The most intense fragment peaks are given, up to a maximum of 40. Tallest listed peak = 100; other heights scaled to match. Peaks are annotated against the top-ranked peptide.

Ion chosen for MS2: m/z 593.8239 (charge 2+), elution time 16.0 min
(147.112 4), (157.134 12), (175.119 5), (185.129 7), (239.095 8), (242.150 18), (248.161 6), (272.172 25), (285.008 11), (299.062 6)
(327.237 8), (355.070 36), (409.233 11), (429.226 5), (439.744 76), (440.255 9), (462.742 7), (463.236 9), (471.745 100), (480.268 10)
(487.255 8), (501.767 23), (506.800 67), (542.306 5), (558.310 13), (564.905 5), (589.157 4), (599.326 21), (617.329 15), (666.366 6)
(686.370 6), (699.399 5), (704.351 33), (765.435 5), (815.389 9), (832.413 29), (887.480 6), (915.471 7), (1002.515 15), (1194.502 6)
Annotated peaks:
y1: 175.119
y2: 272.172
y3: 409.233
y4: 480.268
y5: 617.329
y6: 704.351
y7: 832.413
y9: 1002.515
y9++: 501.767
y10++: 558.310
b2: 185.129
b3: 242.150
b9: 915.471
y4-NH3: 463.236
y7-NH3: 815.389
a2: 157.134
a9: 887.480
Assignment: ALGLQSHAHPR, probability 99%
Modified residues: none; Chemical formula: C51H83N19O14; Monoisotopic mass: 1185.6367 Da; Precursor error: -2.9 ppm; Share of listed intensity explained: 37%; Backbone bonds with an ion: 10 of 10; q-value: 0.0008; Observed mass: 1185.633 Da; Peptide ends: one end was not made by the enzyme; Residues whose order the peaks leave open: none

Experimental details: Organism: Arabidopsis thaliana. Peptides were produced with trypsin as the protease.